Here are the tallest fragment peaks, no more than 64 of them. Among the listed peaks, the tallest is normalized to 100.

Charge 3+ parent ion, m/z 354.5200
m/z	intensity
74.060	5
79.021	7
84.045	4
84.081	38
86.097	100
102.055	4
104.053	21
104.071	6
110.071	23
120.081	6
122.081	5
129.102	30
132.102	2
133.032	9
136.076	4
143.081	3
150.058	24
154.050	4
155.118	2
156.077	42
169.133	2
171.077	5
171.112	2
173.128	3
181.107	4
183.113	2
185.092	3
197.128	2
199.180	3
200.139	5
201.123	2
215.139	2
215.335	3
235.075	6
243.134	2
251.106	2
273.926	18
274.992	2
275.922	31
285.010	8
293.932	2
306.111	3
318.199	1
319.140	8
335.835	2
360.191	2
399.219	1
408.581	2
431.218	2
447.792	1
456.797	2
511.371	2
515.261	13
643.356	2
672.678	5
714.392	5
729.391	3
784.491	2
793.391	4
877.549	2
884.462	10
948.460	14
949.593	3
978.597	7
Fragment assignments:
156.08	y1 +H
319.14	y2 +Y
515.26	y4 +PV
643.36	y5 +K
714.39	y6 +A
431.22	y7++ +M[Oxidation]
948.46	y8 +S
201.12	b2 +LS
399.22	y7-CH4SO++
884.46	y8-CH4SO
183.11	b2-H2O
173.13	a2
169.13	int(PV-CO)
197.13	int(PV)
200.14	int(AK)
235.08	int(SM[Oxidation])
306.11	int(SM[Oxidation]A)
360.19	int(PVY)
84.08	imm K-NH3
86.10	imm L/I
104.05	imm M
110.07	imm H
136.08	imm Y
Match: LSM[Oxidation]AKPVYH - 0.99
Formula: C48H76N12O13S; Monoisotopic mass: 1060.5376 Da; Precursor mass error: +0.6 ppm; Matched intensity: 57%; Cleavages seen: 7 of 8; Protein's organism: Homo sapiens

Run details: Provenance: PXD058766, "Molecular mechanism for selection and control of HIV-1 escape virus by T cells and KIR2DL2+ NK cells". Species listed for the study: Homo sapiens and Human immunodeficiency virus 1. Sample conditions: strain: CD4.221-C*12:02; material: B lymphoblastoid cells; treatment: HIV-1 NL4-3 PolV472A infection; genotype: virus Pol V472A mutant; time: 3 days post infection; extract: HLA class I peptides (W6/32 immunoprecipitation); fraction: odd fraction pool. Data were acquired on peptides that had not been treated with a protease. MS instrument: Q Exactive HF.